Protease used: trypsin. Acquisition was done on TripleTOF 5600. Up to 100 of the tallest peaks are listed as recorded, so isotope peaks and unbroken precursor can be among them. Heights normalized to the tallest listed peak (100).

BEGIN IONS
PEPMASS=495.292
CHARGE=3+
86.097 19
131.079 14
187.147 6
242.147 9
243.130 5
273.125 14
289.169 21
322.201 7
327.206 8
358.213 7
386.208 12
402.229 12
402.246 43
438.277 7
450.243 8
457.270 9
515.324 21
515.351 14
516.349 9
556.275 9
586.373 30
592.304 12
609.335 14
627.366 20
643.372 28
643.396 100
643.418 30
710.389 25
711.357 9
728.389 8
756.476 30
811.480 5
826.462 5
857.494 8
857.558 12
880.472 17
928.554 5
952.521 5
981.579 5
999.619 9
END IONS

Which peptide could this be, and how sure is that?
1. SANLVAATLGAILNR	high

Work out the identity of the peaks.
402.246  y3
515.324  y4
586.373  y5
643.396  y6
322.201  y6++
756.476  y7
928.554  y9
273.125  b3
386.208  b4
728.389  b8
981.579  y10-H2O
609.335  b7-H2O
710.389  b8-H2O
711.357  b8-NH3
880.472  b10-H2O
952.521  b11-NH3
131.079  a2
327.206  int(NLV)
86.097  imm(L/I)

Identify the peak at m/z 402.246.
At m/z 402.246: y3, corresponding to the last 3 residues (LNR), charge 1+.

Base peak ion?
What appears at m/z 643.396 is y6, namely the last 6 residues (GAILNR), charge 1+.